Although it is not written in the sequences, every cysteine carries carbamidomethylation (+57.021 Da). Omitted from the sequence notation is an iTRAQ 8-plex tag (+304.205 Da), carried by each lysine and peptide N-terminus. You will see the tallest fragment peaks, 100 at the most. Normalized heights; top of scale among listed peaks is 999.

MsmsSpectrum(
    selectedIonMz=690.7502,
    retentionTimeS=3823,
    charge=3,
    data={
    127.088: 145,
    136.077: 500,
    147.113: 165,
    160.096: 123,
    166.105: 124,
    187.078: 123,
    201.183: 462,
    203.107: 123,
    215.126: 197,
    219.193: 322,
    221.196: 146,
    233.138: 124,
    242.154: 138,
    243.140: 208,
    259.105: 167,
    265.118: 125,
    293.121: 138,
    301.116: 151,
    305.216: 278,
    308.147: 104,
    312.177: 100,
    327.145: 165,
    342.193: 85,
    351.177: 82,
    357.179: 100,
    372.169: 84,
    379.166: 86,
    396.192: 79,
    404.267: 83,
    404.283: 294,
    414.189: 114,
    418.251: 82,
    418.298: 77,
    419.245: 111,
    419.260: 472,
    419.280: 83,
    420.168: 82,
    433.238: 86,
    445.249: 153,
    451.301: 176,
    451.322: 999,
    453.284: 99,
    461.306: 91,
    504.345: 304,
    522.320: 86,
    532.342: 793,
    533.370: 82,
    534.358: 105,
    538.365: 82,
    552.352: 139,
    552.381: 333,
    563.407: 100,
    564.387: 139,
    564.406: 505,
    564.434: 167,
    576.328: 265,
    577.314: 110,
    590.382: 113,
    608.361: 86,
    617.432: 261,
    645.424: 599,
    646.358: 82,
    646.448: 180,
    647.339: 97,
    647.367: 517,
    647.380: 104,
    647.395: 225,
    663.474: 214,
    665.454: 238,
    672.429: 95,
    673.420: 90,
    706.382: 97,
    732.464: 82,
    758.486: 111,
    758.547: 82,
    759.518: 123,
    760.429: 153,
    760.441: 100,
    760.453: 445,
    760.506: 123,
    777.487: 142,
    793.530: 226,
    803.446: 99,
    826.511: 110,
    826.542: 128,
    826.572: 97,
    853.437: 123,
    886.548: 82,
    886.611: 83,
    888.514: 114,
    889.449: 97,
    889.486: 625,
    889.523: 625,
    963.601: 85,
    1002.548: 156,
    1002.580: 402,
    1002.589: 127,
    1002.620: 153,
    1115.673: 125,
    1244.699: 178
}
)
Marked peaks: 451.322 y_1, 564.406 y_2, 663.474 y_3, 826.542 y_4, 404.283 b_1, 461.306 b_2, 576.328 b_3, 647.367 b_4, 760.453 b_5, 889.486 b_6, 1002.580 b_7, 1115.673 b_8, 1244.699 b_9, 646.448 y_3-NH3, 647.380 y_8-NH3^2, 732.464 a_5, 357.179 internal GDAI, 136.077 imm. Y, 305.216 cleaved tag
Best candidate: VGDAIEILEYVLK
Estimated probability: 99%
Not ruled out: none found
Elemental formula: C82[13C]14H160N20[15N]2O27; Theoretical neutral mass: 2069.2234 Da; Precursor mass error: +2.6 ppm; Explained intensity: 32%; Bonds covered: 12 of 12; Protein's organism: Arachis hypogaea; Neutral mass: 2069.229 Da; Order not fixed by the main ion series: none

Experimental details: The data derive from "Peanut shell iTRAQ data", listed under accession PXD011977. The sample was obtained from Arachis hypogaea. Sample conditions: run type: fraction series; material: shell; extract: high-pH reversed-phase peptide fraction; itraq channels: mixed treatment conditions. Proteins were digested with trypsin. For these measurements the instrument was TripleTOF 5600.